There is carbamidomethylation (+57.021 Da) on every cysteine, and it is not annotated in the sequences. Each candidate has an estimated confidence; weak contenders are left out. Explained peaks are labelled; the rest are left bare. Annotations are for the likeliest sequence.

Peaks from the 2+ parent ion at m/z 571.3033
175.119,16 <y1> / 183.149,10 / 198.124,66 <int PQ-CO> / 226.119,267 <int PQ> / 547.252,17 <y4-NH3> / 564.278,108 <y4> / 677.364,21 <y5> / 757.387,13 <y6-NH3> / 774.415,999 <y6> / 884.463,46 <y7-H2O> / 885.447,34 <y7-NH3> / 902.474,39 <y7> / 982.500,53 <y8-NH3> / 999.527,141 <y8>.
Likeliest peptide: AAPQPLPYER (near certain, 99%)
Precursor mass error: -0.6 ppm
Bonds covered: 6 of 9
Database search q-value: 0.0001
From protein: RNA-binding protein 4.1-like isoform X1 (LOC113504925, A0A7E5WR67)
Organism: Trichoplusia ni
Observed mass: 1140.592 Da
Order not shown by the fragments: P7-E9

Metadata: The study's record names Spodoptera frugiperda and Trichoplusia ni. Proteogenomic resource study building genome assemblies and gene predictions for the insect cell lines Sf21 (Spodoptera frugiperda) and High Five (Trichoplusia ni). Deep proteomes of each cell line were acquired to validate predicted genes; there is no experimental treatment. The sample: strain: High Five; material: cells; extract: tryptic peptides, high pH reversed-phase prefractionated; method: MaxQuant Andromeda peak list, HCD FTMS. Protease used: trypsin. Fragment peaks have been charge-reduced to 1+ wherever their charge could be determined.